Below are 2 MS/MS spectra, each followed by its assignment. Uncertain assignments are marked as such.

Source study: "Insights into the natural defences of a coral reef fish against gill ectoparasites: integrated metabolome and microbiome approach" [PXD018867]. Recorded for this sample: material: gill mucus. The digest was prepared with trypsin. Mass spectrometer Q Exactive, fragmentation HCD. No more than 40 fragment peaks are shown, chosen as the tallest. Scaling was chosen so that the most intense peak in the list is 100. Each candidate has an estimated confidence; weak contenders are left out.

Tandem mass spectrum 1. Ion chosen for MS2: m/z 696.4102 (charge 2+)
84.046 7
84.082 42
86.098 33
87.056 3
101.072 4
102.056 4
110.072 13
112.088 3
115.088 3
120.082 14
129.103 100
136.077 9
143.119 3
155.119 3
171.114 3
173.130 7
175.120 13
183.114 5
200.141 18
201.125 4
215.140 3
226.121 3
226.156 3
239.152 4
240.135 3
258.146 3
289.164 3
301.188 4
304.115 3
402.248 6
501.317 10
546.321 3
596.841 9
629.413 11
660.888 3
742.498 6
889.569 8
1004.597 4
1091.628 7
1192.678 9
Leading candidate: AKTSDFLKVLNR (prob. 0.99)
Bonds covered: 11 of 11
Order not fixed by the main ion series: none
Marked peaks: {"K-17 immonium": 84.082, "L/I immonium": 86.098, "N immonium": 87.056, "R-17 immonium": 112.088, "F immonium": 120.082, "y1": 175.120, "b2-17": 183.114, "b2": 200.141, "y2": 289.164, "b3": 301.188, "int(TSD)": 304.115, "y3": 402.248, "y4": 501.317, "y9(2+)": 546.321, "y10(2+)": 596.841, "y5": 629.413, "y11(2+)": 660.888, "y6": 742.498, "y7": 889.569, "y8": 1004.597, "y9": 1091.628, "y10": 1192.678}

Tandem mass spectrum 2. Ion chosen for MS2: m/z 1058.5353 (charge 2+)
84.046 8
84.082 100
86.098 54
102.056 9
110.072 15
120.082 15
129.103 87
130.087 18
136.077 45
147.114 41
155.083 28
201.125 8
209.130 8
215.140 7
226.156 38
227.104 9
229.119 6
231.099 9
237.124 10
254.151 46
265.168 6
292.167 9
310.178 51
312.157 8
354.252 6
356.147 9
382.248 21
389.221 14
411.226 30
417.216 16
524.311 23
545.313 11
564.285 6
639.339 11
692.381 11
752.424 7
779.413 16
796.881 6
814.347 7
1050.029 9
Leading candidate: none found